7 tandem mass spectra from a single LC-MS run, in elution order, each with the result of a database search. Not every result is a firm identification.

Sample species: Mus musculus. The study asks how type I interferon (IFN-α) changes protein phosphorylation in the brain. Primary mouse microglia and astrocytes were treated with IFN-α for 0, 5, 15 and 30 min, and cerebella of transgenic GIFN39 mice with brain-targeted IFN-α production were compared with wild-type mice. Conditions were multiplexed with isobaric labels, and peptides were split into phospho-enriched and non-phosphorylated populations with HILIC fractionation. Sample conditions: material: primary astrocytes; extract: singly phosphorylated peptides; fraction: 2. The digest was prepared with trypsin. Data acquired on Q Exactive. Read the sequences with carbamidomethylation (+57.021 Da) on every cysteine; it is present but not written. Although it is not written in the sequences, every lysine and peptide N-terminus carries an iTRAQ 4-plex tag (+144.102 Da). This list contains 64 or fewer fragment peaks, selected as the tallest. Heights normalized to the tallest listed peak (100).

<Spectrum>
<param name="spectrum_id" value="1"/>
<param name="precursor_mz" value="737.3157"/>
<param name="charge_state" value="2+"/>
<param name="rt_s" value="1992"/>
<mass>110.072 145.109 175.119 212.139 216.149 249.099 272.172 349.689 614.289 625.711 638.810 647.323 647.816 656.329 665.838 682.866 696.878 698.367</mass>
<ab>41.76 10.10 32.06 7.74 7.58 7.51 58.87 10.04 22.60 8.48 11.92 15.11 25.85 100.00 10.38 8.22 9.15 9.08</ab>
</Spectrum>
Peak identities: 175.12 (y1); 272.17 (y2); 216.15 (b1); 698.37 (y6-H3PO4); 349.69 (y6-H3PO4++); 614.29 (b5-CH4SO); 145.11 (tag ion)
Putative IDs:
1. AEM(+15.99)ADSNRS(+79.97)PR (confidence 0.85)
2. AEM(+15.99)ADS(+79.97)NRSPR (confidence 0.05)
Too few site-determining ions to place the modification firmly.
Mods: oxidation on M3 and phosphorylation on S9; Elemental formula: C51[13C]3H93N19[15N]O24PS; Backbone bonds with an ion: 3 of 10; Measured neutral mass: 1472.617 Da; Stretches of unproven order: E2-S9

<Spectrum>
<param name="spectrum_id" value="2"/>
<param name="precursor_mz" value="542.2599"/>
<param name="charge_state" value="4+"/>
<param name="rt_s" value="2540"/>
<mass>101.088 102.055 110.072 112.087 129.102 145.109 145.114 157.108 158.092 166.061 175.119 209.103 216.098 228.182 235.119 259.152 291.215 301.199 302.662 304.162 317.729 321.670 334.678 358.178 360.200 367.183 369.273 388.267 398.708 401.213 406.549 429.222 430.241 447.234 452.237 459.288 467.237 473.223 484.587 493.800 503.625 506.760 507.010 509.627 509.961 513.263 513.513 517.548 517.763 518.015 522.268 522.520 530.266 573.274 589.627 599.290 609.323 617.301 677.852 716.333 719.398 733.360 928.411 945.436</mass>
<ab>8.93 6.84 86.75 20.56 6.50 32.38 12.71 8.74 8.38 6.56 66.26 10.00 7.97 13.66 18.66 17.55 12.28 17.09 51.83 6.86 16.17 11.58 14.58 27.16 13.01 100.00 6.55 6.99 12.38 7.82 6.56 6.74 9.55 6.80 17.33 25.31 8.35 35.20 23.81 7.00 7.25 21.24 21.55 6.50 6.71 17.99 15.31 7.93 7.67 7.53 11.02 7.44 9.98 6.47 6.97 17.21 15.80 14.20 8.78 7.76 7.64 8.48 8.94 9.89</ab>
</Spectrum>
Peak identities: 175.12 (y1); 304.16 (y2); 302.66 (y5++); 733.36 (y6); 367.18 (y6++); 945.44 (y8); 473.22 (y8++); 609.32 (y9++); 406.55 (y9+++); 677.85 (y10++); 452.24 (y10+++); 484.59 (y11+++); 259.15 (b1); 360.20 (b2); 447.23 (b3); 157.11 (y1-H2O); 158.09 (y1-NH3); 716.33 (y6-NH3); 358.18 (y6-H2O++); 928.41 (y8-NH3); 429.22 (b3-H2O); 530.27 (b4-H2O); 617.30 (b5-H3PO4); 517.76 (precursor-H3PO4++++); 235.12 (int(PH)); 719.40 (int(PHKPD)); 102.06 (immonium E); 110.07 (immonium H); 112.09 (immonium R-NH3); 145.11 (tag ion); 518.02 (precursor-H3PO4++++ 13C)
Putative IDs:
1. NTSTS(+79.97)PHKPDEGSRER (confidence 0.70)
2. NTST(+79.97)SPHKPDEGSRER (confidence 0.15)
3. NTS(+79.97)TSPHKPDEGSRER (confidence 0.10)
Too few site-determining ions to place the modification firmly.
Measured neutral mass: 2165.010 Da

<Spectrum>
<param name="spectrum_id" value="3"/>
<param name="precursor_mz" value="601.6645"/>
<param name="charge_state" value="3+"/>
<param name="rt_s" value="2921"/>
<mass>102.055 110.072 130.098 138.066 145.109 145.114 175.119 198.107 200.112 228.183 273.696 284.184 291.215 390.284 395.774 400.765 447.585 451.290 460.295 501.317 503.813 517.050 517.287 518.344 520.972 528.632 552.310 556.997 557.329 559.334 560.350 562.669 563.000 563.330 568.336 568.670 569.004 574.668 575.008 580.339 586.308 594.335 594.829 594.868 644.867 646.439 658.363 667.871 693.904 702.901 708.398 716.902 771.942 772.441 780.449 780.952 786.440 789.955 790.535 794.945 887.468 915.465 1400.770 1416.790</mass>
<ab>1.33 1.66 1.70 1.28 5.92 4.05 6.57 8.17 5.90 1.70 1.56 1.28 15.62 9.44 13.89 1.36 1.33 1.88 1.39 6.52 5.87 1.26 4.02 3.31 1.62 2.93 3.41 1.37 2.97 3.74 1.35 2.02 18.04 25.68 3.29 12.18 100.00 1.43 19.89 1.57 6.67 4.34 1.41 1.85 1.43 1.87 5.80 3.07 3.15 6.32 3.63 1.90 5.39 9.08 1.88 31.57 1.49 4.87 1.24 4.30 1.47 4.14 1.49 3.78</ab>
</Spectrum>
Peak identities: 291.22 (y1); 390.28 (y2); 518.34 (y3); 790.54 (y4); 395.77 (y4++); 460.30 (y5++); 503.81 (y6++); 560.35 (y7++); 517.29 (b3); 501.32 (y3-NH3); 451.29 (y5-H2O++); 594.87 (y8-H3PO4++); 702.90 (y10-H3PO4++); 586.31 (b4-H3PO4); 915.47 (b7-H3PO4); 594.34 (b8-H3PO4++); 658.36 (b9-H3PO4++); 569.00 (precursor-H3PO4+++); 102.06 (immonium E); 145.11 (tag ion)
Putative IDs:
1. RSES(+79.97)LSEKQVK (confidence 0.95)
Mods: phosphorylation on S4; Elemental formula: C65[13C]9H132N20[15N]3O26P; Backbone bonds with an ion: 8 of 10; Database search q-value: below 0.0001; Measured neutral mass: 1801.972 Da; Stretches of unproven order: R1-E3

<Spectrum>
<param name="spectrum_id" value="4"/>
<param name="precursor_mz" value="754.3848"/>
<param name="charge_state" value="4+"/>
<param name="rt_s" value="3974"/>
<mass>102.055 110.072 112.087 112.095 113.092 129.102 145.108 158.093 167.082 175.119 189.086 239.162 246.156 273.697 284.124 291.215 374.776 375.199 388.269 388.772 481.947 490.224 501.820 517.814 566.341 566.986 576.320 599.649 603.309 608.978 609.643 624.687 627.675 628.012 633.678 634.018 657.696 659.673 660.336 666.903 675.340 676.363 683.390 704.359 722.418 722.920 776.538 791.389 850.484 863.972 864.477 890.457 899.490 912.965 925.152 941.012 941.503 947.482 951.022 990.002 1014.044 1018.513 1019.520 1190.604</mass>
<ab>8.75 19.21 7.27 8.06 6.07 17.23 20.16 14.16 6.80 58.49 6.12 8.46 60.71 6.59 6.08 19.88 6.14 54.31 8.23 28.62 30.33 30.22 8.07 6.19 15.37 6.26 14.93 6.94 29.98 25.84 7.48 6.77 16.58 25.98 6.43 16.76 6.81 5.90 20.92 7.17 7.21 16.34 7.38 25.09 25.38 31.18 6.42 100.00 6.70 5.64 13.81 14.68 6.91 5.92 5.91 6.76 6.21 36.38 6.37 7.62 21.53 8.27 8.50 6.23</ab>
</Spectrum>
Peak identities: 175.12 (y1); 246.16 (y2); 375.20 (y3); 490.22 (y4); 603.31 (y5); 704.36 (y6); 791.39 (y7); 890.46 (y8); 947.48 (y9); 1018.51 (y10); 1190.60 (y12); 776.54 (b3); 388.77 (b3++); 501.82 (b5++); 566.34 (b6++); 912.97 (b12++); 608.98 (b12+++); 158.09 (y1-NH3); 722.42 (b9-H3PO4++); 863.97 (b12-H3PO4++); 899.49 (b13-H3PO4++); 990.00 (b14-H2O++); 1014.04 (b16-H3PO4++); 189.09 (int(ST)); 284.12 (int(PGE)); 102.06 (immonium E); 112.09 (immonium R-NH3); 145.11 (tag ion); 722.92 (b9-H3PO4++ 13C); 1019.52 (y10 13C)
Putative IDs:
1. KSKPEESRS(+79.97)PGEATAGVSTLDEAR (confidence 0.90)
2. KSKPEES(+79.97)RSPGEATAGVSTLDEAR (confidence 0.10)
Too few site-determining ions to place the modification firmly.
Mods: phosphorylation on S9; Elemental formula: C114[13C]9H209N35[15N]3O47P; Backbone bonds with an ion: 14 of 23; Measured neutral mass: 3013.510 Da; Stretches of unproven order: K1-K3, P4-E5, S7-E12, A13-T14

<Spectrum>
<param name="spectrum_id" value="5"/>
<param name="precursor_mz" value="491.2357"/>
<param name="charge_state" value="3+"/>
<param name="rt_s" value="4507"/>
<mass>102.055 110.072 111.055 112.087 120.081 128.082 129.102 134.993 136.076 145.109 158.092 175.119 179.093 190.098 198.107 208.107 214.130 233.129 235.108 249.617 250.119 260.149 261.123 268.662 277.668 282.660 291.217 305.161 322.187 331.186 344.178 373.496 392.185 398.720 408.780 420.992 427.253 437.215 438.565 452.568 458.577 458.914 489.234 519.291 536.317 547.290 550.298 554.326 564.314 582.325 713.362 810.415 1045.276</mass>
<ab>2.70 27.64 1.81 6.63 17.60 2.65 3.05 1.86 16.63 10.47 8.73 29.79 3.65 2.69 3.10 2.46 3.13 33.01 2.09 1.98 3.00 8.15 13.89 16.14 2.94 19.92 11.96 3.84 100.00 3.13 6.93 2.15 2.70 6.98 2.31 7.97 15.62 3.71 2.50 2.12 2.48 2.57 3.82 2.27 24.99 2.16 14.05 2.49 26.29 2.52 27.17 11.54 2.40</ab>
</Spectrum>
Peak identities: 175.12 (y1); 322.19 (y2); 437.22 (y3); 550.30 (y4); 713.36 (y5); 810.42 (y6); 158.09 (y1-NH3); 305.16 (y2-NH3); 427.25 (b3-H3PO4); 214.13 (b3-H3PO4++); 564.31 (b4-H3PO4); 282.66 (b4-H3PO4++); 331.19 (b5-H3PO4++); 458.58 (precursor-H3PO4+++); 233.13 (int(PY-CO)); 261.12 (int(PY)); 392.19 (int(YID)); 489.23 (int(PYID)); 110.07 (immonium H); 112.09 (immonium R-NH3); 120.08 (immonium F); 136.08 (immonium Y); 145.11 (tag ion); 458.91 (precursor-H3PO4+++ 13C)
Putative IDs:
1. RGS(+79.97)HPYIDFR (confidence 0.99)
Mods: phosphorylation on S3; Elemental formula: C60[13C]3H95N19[15N]O19P; Backbone bonds with an ion: 6 of 9; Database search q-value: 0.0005; Measured neutral mass: 1470.685 Da; Stretches of unproven order: R1-H4

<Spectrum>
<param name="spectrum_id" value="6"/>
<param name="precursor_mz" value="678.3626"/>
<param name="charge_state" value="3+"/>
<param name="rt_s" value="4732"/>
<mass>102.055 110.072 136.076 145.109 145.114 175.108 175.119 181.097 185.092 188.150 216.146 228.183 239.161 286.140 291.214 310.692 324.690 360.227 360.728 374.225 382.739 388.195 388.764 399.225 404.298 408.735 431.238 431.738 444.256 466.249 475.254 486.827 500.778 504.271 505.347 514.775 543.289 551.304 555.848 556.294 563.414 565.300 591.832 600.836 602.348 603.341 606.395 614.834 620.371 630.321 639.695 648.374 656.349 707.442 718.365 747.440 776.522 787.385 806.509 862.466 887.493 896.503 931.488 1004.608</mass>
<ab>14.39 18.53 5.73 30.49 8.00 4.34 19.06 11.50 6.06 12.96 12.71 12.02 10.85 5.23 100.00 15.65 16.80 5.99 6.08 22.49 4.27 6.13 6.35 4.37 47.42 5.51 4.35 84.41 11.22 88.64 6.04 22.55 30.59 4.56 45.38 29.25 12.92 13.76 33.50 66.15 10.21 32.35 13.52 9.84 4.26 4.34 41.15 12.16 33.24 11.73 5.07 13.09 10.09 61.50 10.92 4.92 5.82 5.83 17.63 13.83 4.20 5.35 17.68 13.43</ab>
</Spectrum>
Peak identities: 291.21 (y1); 404.30 (y2); 505.35 (y3); 606.40 (y4); 707.44 (y5); 806.51 (y6); 1004.61 (y8); 216.15 (b1); 648.37 (b3); 324.69 (b3++); 747.44 (b4); 374.23 (b4++); 862.47 (b5); 431.74 (b5++); 931.49 (b6-H3PO4); 466.25 (b6-H3PO4++); 514.78 (b7-H3PO4++); 565.30 (b8-H3PO4++); 614.83 (b9-H3PO4++); 188.15 (a1); 399.23 (int(PTVT)); 145.11 (tag ion)
Putative IDs:
1. ACKVDS(+79.97)PTVTTTLK (confidence 0.99)
Mods: phosphorylation on S6; Elemental formula: C76[13C]9H150N20[15N]3O29PS; Backbone bonds with an ion: 11 of 13; Measured neutral mass: 2032.066 Da; Stretches of unproven order: C2-K3, P7-T8

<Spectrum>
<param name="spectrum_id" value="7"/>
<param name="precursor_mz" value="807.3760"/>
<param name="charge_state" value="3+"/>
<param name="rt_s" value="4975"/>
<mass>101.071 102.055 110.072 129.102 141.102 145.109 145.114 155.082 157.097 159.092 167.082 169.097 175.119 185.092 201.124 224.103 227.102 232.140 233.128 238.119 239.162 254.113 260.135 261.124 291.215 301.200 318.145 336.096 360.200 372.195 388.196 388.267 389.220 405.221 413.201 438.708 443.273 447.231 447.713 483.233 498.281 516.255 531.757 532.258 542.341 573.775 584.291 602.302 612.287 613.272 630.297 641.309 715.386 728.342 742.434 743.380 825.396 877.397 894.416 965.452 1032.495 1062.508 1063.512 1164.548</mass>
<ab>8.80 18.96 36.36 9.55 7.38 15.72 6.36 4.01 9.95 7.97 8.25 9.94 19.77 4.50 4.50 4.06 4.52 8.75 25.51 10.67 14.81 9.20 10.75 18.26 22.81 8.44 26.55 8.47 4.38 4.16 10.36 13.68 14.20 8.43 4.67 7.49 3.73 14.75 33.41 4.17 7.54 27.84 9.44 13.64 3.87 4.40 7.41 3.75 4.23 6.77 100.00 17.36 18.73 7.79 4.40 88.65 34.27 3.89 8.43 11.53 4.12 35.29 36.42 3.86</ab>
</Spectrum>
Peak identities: 175.12 (y1); 232.14 (y2); 360.20 (y3); 447.23 (y4); 584.29 (y5); 641.31 (y6); 728.34 (y7); 825.40 (y8); 413.20 (y8++); 260.14 (b1); 388.20 (b2); 516.26 (b3); 630.30 (b4); 743.38 (b5); 894.42 (y9-H3PO4); 447.71 (y9-H3PO4++); 965.45 (y10-H3PO4); 483.23 (y10-H3PO4++); 1062.51 (y11-H3PO4); 531.76 (y11-H3PO4++); 612.29 (b4-H2O); 613.27 (b4-NH3); 602.30 (a4); 715.39 (a5); 129.10 (int(GV-CO)); 141.10 (int(PA-CO)); 157.10 (int(GV)); 167.08 (int(PS-H2O)); 169.10 (int(PA)); 185.09 (int(PS)); 201.12 (int(VT)); 233.13 (int(PY-CO)); 261.12 (int(PY)); 318.15 (int(PYG)); 336.10 (int(PAS(+79.97))); 101.07 (immonium Q); 110.07 (immonium H); 145.11 (tag ion); 1063.51 (y11-H3PO4 13C)
Putative IDs:
1. DQQNLPYGVTPAS(+79.97)PSGHSQGR (confidence 0.99)
Mods: phosphorylation on S13; Elemental formula: C96[13C]3H155N31[15N]O37P; Backbone bonds with an ion: 13 of 20; Measured neutral mass: 2419.106 Da; Stretches of unproven order: P6-S13